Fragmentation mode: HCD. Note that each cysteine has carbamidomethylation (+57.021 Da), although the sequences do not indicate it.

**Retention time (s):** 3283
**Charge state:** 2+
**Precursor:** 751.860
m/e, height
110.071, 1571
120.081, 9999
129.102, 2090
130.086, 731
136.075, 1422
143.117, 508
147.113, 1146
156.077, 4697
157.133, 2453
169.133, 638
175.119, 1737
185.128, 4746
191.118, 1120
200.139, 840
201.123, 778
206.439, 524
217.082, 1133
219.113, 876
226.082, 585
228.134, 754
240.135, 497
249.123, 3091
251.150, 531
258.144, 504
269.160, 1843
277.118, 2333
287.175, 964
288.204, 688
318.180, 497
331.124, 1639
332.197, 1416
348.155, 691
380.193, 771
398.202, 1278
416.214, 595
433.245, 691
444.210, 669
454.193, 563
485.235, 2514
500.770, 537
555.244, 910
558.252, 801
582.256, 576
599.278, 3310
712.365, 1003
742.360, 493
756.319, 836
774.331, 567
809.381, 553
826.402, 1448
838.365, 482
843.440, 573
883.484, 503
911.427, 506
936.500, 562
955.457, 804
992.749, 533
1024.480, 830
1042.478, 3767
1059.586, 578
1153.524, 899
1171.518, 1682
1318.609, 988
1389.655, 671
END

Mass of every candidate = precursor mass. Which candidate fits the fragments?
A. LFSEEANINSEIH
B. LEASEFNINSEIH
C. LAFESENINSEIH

C, LAFESENINSEIH. b and y ions matched to peaks: 8 for A, 8 for B and 12 for C.

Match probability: 0.99
Marked peaks:
120.081	immonium F
185.128	b2
156.077	y1
1042.478	y9
599.278	y5
249.123	int. FE-28
485.235	y4
157.133	a2
277.118	int. FE
269.160	y2
1171.518	y10
331.124	int. SEN
110.071	immonium H
826.402	y7
332.197	b3
398.202	y3
217.082	int. ES
191.118	int. AF-28
712.365	y6
1153.524	y10-18
219.113	int. AF
200.139	int. NI-28
1024.480	y9-18
955.457	y8
380.193	y3-18
228.134	int. NI
348.155	int. AFE
444.210	int. SENI
582.256	y5-17
774.331	b7-17
809.381	y7-17
251.150	y2-18